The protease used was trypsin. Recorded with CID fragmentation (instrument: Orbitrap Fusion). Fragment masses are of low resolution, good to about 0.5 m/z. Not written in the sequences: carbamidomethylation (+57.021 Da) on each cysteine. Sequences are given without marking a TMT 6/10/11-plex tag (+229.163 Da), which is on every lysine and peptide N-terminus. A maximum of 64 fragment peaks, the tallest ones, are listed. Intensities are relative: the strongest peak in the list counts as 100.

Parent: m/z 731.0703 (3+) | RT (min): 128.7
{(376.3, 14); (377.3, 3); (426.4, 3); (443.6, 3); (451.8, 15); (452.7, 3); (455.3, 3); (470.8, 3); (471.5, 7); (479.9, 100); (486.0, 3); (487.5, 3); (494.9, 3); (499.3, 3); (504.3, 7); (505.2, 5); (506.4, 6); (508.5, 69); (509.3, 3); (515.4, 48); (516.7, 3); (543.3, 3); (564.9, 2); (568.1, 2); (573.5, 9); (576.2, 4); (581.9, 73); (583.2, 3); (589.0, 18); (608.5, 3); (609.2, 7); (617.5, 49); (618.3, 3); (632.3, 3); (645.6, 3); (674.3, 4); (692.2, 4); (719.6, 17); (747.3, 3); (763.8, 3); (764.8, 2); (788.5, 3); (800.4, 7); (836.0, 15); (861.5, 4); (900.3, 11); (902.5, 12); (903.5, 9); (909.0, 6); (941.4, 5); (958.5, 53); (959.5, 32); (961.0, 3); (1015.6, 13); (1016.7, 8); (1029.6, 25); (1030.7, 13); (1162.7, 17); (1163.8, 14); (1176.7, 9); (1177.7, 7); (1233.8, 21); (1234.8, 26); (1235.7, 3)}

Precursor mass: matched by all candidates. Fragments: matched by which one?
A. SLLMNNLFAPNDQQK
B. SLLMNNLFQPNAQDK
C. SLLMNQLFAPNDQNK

A; SLLMNNLFAPNDQQK. Matching the b and y ions to the spectrum gives 19 for A, 12 for B and 11 for C.

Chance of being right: 99%
Fragment annotation:
376.3 → y1
377.3 → y1 M+1
451.8 → b6++
479.9 → y6++
499.3 → b7-H2O++
504.3 → y2
508.5 → b7++
515.4 → a3 or y7++
543.3 → b3
581.9 → b8++
589.0 → y8++
617.5 → b9++
645.6 → y9++
747.3 → y4
788.5 → b5
861.5 → y5
902.5 → b6
958.5 → y6
959.5 → y6 M+1
1015.6 → b7
1016.7 → b7 M+1
1029.6 → y7
1030.7 → y7 M+1
1162.7 → b8
1163.8 → b8 M+1
1176.7 → y8
1177.7 → y8 M+1
1233.8 → b9